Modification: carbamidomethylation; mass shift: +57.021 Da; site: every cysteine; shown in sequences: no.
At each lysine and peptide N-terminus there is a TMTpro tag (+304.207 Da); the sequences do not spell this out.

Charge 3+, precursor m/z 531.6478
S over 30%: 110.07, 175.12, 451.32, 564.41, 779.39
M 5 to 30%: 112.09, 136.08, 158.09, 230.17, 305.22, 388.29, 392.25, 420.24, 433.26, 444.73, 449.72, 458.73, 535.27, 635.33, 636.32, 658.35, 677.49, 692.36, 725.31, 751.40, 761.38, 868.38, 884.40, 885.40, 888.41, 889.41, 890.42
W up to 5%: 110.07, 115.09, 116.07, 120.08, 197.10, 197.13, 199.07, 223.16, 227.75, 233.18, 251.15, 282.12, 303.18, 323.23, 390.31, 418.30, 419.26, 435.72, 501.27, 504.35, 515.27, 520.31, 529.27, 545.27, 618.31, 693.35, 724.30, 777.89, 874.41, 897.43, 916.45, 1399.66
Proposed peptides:
* SQDGSHLLK, 99%
PTMs: only the fixed ones
Molecular formula: C57[13C]14H119N15[15N]4O21
Explained intensity: 48%
Backbone bonds with an ion: 8 of 8
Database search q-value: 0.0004
Taxon: Homo sapiens
Precursor neutral mass: 1591.922 Da
Annotation:
* 110.07 = imm. H
* 223.16 = int(HL-CO)
* 251.15 = int(HL)
* 282.12 = int(GSH)
* 305.22 = tag ion
* 392.25 = b1
* 449.72 = b6-H2O^2
* 451.32 = y1
* 458.73 = b6^2
* 515.27 = b7^2
* 520.31 = b2
* 564.41 = y2
* 618.31 = b3-NH3
* 635.33 = b3
* 677.49 = y3
* 692.36 = b4
* 761.38 = b5-H2O
* 779.39 = b5
* 916.45 = b6

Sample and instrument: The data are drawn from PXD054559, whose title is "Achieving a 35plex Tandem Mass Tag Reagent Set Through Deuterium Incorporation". The sample is from Homo sapiens. Sample conditions: material: cells. Enzyme: trypsin. Fragmentation technique: HCD.